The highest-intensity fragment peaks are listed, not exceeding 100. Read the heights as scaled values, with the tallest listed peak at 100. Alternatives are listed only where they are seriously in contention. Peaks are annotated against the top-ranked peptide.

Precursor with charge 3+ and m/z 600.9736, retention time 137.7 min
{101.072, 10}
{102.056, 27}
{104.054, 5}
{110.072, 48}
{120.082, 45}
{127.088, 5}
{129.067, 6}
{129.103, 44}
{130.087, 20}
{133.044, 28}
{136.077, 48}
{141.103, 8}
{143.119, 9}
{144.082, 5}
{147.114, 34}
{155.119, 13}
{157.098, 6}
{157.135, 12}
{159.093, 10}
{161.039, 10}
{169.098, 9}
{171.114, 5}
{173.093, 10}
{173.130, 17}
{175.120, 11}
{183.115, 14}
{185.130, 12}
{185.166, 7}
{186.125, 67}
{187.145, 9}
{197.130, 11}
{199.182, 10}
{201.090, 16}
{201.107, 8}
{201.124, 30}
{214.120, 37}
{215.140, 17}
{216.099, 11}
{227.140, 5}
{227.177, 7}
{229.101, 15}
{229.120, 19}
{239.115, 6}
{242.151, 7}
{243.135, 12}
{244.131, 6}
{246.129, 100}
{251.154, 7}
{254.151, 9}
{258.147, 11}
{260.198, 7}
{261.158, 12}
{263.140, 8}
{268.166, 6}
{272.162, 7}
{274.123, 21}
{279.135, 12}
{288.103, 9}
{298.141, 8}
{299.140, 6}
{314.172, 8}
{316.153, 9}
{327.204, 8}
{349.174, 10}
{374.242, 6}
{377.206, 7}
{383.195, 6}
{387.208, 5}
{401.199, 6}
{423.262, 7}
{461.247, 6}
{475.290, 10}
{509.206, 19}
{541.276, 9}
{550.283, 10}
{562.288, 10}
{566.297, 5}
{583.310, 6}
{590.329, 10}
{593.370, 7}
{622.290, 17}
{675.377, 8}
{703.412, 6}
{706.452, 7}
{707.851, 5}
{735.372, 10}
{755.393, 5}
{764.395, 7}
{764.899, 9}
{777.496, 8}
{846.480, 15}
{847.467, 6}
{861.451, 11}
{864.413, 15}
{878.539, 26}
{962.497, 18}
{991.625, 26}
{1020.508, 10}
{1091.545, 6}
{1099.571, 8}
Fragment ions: 102.056 [immonium E], 110.072 [immonium H], 129.103 [y1-H2O], 130.087 [y1-NH3], 133.044 [a1], 147.114 [y1], 159.093 [immonium W], 246.129 [y4^2+], 258.147 [y2-H2O], 274.123 [b2], 298.141 [LSD-H2O internal], 316.153 [LSD internal], 377.206 [y3], 387.208 [b3], 541.276 [y9-H2O^2+], 550.283 [y9^2+], 562.288 [y5], 675.377 [y6], 707.851 [y12^2+], 755.393 [y13-H2O^2+], 764.395 [y13^2+], 764.899 [y13^2+ isotope], 861.451 [y7], 962.497 [y8], 1099.571 [y9]
Candidates: {"C(cam)LLSDIHTWLANTEK": "almost certain, 99%"}
Elemental formula: C79H125N21O25S; Monoisotopic mass: 1799.8876 Da; Cleavages seen: 10 of 14; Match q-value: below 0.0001; From protein: Meiotic sister chromatid recombination protein 1 (CAALFM_CR09140CA, A0A1D8PTW2); Residues: 279-293; Protein's organism: Candida albicans

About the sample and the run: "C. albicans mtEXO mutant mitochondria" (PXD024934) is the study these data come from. Taxon: Candida albicans. The proteins had been digested by trypsin. Which instrument and fragmentation? LTQ Orbitrap Elite and HCD.